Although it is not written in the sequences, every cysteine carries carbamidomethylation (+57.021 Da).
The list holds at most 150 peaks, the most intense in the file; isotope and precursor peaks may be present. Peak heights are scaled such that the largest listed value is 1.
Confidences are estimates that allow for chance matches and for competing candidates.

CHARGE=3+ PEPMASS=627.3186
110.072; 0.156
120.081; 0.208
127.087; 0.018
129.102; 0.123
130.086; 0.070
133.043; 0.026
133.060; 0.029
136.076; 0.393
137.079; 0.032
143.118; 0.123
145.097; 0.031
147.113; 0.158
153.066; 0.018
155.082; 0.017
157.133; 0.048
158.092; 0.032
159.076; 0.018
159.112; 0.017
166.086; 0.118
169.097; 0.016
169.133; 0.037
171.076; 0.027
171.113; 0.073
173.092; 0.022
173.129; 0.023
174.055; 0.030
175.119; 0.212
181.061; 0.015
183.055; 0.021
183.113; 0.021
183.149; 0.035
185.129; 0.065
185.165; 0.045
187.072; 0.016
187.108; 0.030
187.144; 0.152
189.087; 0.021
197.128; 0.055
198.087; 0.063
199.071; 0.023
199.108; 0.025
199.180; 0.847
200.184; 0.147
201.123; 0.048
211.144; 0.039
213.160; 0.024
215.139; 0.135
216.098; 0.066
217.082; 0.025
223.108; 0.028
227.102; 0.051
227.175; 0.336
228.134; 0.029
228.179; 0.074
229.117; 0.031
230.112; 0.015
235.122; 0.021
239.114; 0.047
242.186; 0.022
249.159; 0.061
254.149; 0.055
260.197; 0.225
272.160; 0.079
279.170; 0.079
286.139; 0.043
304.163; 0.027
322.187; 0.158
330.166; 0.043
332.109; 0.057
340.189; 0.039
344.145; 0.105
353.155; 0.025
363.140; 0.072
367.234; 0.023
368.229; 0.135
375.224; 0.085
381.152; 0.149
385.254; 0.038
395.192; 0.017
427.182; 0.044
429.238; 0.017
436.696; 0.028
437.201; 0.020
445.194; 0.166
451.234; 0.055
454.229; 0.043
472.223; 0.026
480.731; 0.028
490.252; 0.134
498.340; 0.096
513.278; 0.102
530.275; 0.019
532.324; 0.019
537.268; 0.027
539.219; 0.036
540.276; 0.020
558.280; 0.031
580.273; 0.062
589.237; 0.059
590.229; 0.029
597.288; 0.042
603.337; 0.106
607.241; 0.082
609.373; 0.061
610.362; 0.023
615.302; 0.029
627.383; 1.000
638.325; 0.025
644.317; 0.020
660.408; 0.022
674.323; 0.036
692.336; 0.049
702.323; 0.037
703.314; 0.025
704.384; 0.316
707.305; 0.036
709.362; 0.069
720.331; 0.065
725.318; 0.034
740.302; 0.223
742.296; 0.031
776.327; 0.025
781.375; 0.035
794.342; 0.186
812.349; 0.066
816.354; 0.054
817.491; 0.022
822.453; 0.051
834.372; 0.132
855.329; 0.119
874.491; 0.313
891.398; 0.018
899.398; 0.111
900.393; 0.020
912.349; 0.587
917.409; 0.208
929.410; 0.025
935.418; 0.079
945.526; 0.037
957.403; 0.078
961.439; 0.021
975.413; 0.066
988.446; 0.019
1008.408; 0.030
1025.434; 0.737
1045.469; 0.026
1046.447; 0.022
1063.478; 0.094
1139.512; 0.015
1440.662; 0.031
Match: ENHPELNTAGITIDDIK (99%)
Modified residues: none | Formula: C80H130N22O30 | Theoretical neutral mass: 1878.9323 Da | Precursor mass error: +0.9 ppm | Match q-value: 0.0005 | Measured neutral mass: 1878.934 Da | Order not fixed by the main ion series: E1-H3, P4-E5
Labelled peaks:
110.072	imm. H
129.102	y1-H2O
130.086	y1-NH3
147.113	y1
216.098	a2
230.112	internal TAG
242.186	y2-H2O
254.149	internal GIT-H2O
260.197	y2
272.160	internal GIT
330.166	internal TID
340.189	internal PEL
344.145	internal IDD
353.155	a3
363.140	b3-H2O
375.224	y3
381.152	b3
429.238	y8-NH3^2+
445.194	internal TIDD
454.229	internal PELN
490.252	y4
580.273	b11-NH3^2+
589.237	b5-H2O
603.337	y5
607.241	b5
692.336	a6
702.323	b6-H2O
704.384	y6
720.331	b6
834.372	b7
874.491	y8
917.409	b8-H2O
935.418	b8
945.526	y9
988.446	b9-H2O
1045.469	b10-H2O
1046.447	b10-NH3
1063.478	b10

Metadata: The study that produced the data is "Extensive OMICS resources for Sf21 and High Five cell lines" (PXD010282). Organisms in this study: Spodoptera frugiperda and Trichoplusia ni. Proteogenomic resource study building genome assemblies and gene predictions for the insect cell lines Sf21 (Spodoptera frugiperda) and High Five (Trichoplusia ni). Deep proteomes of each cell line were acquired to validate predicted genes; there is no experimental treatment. Conditions of this sample: strain: Sf21; material: cells; extract: tryptic peptides, high pH reversed-phase prefractionated; method: MaxQuant Andromeda peak list, HCD FTMS. Proteins were subjected to digestion with trypsin. Note that fragments of known charge are reported as if singly charged.